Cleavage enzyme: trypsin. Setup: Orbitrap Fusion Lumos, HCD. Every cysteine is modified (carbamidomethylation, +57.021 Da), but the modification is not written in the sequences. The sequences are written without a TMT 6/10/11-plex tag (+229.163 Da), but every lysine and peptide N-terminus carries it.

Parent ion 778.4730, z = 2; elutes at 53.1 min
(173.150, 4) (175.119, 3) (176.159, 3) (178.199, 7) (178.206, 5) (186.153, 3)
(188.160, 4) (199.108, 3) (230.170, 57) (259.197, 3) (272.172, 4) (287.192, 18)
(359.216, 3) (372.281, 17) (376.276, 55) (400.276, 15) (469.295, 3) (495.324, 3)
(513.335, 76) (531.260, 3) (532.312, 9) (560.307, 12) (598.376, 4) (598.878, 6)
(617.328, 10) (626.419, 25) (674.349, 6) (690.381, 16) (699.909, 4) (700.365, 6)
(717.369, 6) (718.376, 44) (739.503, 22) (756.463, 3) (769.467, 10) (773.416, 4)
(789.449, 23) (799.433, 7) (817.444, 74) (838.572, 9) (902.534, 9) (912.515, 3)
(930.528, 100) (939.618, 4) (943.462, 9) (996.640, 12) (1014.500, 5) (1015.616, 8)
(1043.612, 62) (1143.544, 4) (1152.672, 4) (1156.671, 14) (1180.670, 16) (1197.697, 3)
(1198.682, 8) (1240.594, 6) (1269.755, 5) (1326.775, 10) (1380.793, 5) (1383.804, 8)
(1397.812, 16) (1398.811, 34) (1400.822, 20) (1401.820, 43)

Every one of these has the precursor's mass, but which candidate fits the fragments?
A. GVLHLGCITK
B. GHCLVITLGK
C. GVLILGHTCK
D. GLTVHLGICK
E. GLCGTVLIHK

Option E.

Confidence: confident, 99%
Peak labels: tag ion (230.170) | a_1 (259.197) | b_1 (287.192) | a_2 (372.281) | y_1 (376.276) | b_2 (400.276) | y_2-H2O (495.324) | y_2 (513.335) | a_3 (532.312) | b_3 (560.307) | b_4 (617.328) | y_3 (626.419) | a_5 (690.381) | b_5-H2O (700.365) | b_5 (718.376) | y_4 (739.503) | precursor-H2O(2+) (769.467) | a_6 (789.449) | b_6-H2O (799.433) | b_6 (817.444) | y_5 (838.572) | a_7 (902.534) | b_7-H2O (912.515) | b_7 (930.528) | y_6 (939.618) | y_7 (996.640) | a_8 (1015.616) | b_8 (1043.612) | a_9 (1152.672) | y_8 (1156.671) | b_9 (1180.670) | y_9 (1269.755)